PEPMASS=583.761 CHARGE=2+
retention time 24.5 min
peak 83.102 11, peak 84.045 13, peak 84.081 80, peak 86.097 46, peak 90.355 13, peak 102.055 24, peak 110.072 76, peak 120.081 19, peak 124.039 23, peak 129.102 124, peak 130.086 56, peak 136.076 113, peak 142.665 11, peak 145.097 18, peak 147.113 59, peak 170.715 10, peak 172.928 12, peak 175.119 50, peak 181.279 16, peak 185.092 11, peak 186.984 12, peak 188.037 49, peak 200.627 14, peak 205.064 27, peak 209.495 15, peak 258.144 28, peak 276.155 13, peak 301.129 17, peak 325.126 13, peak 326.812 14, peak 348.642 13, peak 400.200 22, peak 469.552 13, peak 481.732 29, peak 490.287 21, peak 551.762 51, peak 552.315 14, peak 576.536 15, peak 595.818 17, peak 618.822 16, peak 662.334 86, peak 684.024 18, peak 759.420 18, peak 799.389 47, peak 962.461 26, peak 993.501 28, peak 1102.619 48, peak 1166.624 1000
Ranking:
1. GM[Oxidation]YHGDLTEK	near certain
Mods: oxidation on M2; Molecular formula: C49H75N13O18S; Theoretical neutral mass: 1165.5074 Da; Share of listed intensity explained: 38%; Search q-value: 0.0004; Protein's organism: Homo sapiens; Order not fixed by the main ion series: G1-M2, G5-D6, L7-T8
Peak identities: 147.113 = y1, 276.155 = y2, 490.287 = y4, 662.334 = y6, 799.389 = y7, 400.200 = y7²⁺, 962.461 = y8, 481.732 = y8²⁺, 205.064 = b2, 129.102 = y1-H2O, 130.086 = y1-NH3, 258.144 = y2-H2O, 551.762 = precursor-CH4SO²⁺, 84.045 = immonium E-H2O, 84.081 = immonium K-NH3, 86.097 = immonium L/I, 102.055 = immonium E, 110.072 = immonium H, 136.076 = immonium Y

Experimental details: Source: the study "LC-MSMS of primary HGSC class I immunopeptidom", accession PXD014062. Source species: Homo sapiens. Digestion enzyme: none used. Which instrument? Q Exactive HF.